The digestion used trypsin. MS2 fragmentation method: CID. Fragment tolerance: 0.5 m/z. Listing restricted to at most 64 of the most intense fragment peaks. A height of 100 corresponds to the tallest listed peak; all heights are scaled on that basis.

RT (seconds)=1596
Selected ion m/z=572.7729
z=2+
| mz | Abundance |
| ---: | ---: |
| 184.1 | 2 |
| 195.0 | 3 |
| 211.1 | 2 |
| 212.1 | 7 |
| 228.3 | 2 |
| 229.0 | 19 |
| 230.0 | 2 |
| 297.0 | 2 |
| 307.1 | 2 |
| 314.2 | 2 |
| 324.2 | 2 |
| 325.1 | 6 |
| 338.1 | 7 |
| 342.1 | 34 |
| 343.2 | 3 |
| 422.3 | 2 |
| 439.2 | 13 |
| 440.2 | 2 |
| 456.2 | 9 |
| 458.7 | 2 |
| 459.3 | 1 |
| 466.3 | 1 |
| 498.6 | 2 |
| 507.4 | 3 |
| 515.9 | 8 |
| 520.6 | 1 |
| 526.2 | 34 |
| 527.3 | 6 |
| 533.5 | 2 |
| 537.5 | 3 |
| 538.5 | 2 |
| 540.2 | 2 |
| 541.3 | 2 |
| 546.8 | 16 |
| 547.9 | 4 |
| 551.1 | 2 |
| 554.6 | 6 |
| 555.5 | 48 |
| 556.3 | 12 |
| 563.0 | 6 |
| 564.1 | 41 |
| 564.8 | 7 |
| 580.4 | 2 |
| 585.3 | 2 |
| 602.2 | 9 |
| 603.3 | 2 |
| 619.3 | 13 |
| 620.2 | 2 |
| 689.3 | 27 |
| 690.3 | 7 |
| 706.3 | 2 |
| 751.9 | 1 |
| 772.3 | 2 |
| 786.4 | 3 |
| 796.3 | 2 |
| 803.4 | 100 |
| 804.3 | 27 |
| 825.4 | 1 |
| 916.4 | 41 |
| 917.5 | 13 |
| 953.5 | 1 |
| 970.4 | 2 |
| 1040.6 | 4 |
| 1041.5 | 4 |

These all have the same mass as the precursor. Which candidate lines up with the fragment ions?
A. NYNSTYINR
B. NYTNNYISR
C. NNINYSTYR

Option C. How many b and y ions does each candidate match? 3 for A, 3 for B and 14 for C.

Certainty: high
Ion assignments:
| m/z | ion |
|---|---|
| 212.1 | b2-17 |
| 229.0 | b2 |
| 314.2 | a3 |
| 324.2 | b3-18 |
| 325.1 | b3-17 |
| 338.1 | y2 |
| 342.1 | b3 |
| 422.3 | y3-17 |
| 439.2 | y3 |
| 440.2 | y3 isotope |
| 456.2 | b4 |
| 458.7 | y7^2 |
| 515.9 | y8^2 |
| 526.2 | y4 |
| 527.3 | y4 isotope |
| 564.1 | p-18^2 |
| 602.2 | b5-17 |
| 603.3 | b5-17 isotope |
| 619.3 | b5 |
| 620.2 | b5 isotope |
| 689.3 | y5 |
| 690.3 | y5 isotope |
| 706.3 | b6 |
| 786.4 | y6-17 |
| 803.4 | y6 |
| 804.3 | y6 isotope |
| 916.4 | y7 |
| 917.5 | y7 isotope |
| 970.4 | b8 |